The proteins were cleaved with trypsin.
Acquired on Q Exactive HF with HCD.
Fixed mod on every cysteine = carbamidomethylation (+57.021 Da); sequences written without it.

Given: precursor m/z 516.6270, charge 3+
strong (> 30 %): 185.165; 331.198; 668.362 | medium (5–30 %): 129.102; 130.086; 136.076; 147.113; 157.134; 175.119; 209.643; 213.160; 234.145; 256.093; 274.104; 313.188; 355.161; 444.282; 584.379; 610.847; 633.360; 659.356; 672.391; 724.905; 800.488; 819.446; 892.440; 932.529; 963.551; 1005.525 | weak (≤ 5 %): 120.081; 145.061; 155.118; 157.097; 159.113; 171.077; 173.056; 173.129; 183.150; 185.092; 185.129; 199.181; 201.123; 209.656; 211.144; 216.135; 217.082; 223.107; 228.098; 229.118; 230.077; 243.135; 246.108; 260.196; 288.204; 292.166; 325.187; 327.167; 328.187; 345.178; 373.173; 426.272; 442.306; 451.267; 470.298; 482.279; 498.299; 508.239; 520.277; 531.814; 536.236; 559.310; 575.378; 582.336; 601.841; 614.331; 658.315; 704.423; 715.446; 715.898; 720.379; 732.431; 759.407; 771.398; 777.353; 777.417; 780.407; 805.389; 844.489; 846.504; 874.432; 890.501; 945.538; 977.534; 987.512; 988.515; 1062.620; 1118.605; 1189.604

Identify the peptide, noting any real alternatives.
1) VIN[Deamidated]GTVYKLDIPSK | firm, 99%

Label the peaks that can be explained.
185.165,a2
668.362,y12²⁺
331.198,y3
963.551,y8
213.160,b2
444.282,y4
147.113,y1
129.102,y1-H2O
659.356,y12-H2O²⁺
724.905,y13²⁺
274.104,internal N[Deamidated]GT
256.093,internal N[Deamidated]GT-H2O
610.847,y11²⁺
800.488,y7
672.391,y6
234.145,y2
130.086,y1-NH3
313.188,y3-H2O
136.076,imm. Y
292.166,internal YK
373.173,internal N[Deamidated]GTV
185.092,internal PS
470.298,internal KLDI
216.135,y2-H2O
1062.620,y9
211.144,internal IP
559.310,y5
520.277,internal YKLD
715.898,y13-H2O²⁺
582.336,y10²⁺
601.841,y11-H2O²⁺
531.814,y9²⁺
183.150,internal IP-CO
145.061,internal N[Deamidated]G-CO
945.538,y8-H2O
229.118,internal IN[Deamidated]
328.187,b3
482.279,y8²⁺
173.056,internal N[Deamidated]G
201.123,internal TV
173.129,internal TV-CO
426.272,y4-H2O
157.097,y3-H2O²⁺

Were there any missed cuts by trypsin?
1, located after K8.